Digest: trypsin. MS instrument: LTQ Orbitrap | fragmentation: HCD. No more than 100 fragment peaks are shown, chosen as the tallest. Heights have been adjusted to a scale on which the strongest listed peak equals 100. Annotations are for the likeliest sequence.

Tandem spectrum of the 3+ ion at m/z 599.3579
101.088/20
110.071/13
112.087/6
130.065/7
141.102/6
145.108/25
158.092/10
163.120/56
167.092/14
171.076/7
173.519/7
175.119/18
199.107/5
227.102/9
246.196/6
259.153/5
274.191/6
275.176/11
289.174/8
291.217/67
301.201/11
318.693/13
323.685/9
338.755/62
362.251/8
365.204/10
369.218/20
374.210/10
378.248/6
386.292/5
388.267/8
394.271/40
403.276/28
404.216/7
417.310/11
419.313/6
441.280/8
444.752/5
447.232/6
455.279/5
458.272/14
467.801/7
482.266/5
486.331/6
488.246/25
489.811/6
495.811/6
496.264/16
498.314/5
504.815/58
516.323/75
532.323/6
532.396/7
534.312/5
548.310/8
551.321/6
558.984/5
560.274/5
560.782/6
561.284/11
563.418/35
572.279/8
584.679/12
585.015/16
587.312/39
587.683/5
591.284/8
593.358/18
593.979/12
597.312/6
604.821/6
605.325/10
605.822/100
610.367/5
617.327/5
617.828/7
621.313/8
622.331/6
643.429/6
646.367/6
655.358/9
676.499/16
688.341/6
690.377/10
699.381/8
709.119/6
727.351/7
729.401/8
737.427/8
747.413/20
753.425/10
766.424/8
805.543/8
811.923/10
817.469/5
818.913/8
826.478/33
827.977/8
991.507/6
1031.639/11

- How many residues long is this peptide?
  10 residues.

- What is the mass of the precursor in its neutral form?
  Result 1795.052 Da; calc: (m/z − 1.00728) × 3.

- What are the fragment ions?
  y1 (291.22); y2 (563.42); y3 (676.50); y3^2+ (338.76); y4 (805.54); y4^2+ (403.28); y5^2+ (467.80); y6 (1031.64); y6^2+ (516.32); y8^2+ (610.37); y9^2+ (690.38); b1 (417.31); b2^2+ (289.17); b6 (991.51); b6^2+ (496.26); b7^2+ (560.78); b8^2+ (617.33); b9^2+ (753.43); y1-17 (274.19); y4-18^2+ (394.27); b3-18 (646.37); b3-18^2+ (323.69); b4-18 (747.41); b4-18^2+ (374.21); parent-18^3+ (593.36); b8^2+ isotope (617.83)

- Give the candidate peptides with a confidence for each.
  1. [iTRAQ4plex]-K[iTRAQ4plex]C[Carbamidomethyl]STPEEIK[iTRAQ4plex]K[iTRAQ4plex], probability 90%